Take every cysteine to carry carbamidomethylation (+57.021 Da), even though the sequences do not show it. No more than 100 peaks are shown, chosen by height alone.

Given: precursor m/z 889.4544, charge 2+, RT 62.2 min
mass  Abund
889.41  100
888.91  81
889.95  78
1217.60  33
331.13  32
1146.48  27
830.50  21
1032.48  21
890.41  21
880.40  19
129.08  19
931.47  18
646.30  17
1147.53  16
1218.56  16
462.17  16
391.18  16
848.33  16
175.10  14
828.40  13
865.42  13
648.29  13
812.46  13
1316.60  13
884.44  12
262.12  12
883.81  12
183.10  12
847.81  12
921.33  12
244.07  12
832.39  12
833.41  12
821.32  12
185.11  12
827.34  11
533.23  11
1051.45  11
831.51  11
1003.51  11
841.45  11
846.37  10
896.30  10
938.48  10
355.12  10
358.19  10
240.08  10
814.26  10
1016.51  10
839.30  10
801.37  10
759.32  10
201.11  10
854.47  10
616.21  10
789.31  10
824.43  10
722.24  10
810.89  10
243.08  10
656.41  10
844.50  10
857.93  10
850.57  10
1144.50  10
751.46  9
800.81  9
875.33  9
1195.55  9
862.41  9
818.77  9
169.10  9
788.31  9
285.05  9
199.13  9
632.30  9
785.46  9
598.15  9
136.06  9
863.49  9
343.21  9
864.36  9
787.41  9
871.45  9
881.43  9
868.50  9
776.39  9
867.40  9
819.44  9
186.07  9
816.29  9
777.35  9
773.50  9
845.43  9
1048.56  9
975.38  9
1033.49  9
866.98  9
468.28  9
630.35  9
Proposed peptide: AVCMVANTTAIAEALSR
Assignment confidence: near certain
Monoisotopic mass: 1776.8862 Da
Precursor error: +4.5 ppm
Intensity explained: 22%
Bond coverage: 11 of 16
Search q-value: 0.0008
Residues whose order the peaks leave open: A1-C3, A12-L15
Peaks accounted for: y1 at 175.10; y2 at 262.12; y6 at 646.30; y7 at 759.32; y8 at 830.50; y9 at 931.47; y10 at 1032.48; y11 at 1146.48; y12 at 1217.60; y13 at 1316.60; b3 at 331.13; b4 at 462.17; b6 at 632.30; precursor-H2O++ at 880.40; y8 M+1 at 831.51; y10 M+1 at 1033.49; y11 M+1 at 1147.53; y12 M+1 at 1218.56

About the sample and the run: Recorded for this sample: organism: marine plankton community; material: filtered near-surface seawater particles. Cleaved with trypsin. MS used: Orbitrap Fusion. Fragments were measured at unit resolution, so match them within 0.5 m/z.